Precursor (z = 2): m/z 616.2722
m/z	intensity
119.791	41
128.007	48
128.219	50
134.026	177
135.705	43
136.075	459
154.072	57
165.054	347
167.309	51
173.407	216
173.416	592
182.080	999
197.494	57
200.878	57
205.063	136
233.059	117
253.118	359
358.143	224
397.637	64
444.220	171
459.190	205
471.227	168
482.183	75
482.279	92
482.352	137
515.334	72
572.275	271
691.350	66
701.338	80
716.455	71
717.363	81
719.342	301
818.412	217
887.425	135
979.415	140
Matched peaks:
182.080  y1
253.118  y2
459.190  b4
572.275  b5
719.342  b6
818.412  b7
979.415  b8
701.338  b6-H2O
691.350  a6
205.063  C(+58.01)A-CO internal
233.059  C(+58.01)A internal
358.143  PME internal
471.227  PMEI internal
717.363  PMEIFV internal
136.075  Imm-Y
Best candidate: TPMEIFVC(+58.01)AY
Confidence: near certain, 99%
PTMs: carboxymethylation on C8
Precursor mass error: -0.2 ppm
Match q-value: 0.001
Species: Bos taurus
Precursor neutral mass: 1230.530 Da
Cleavage: one end was not made by the enzyme
Residues whose order the peaks leave open: T1-E4

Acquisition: organism=Homo sapiens. The protease used was trypsin. Analysis was carried out on Orbitrap Fusion.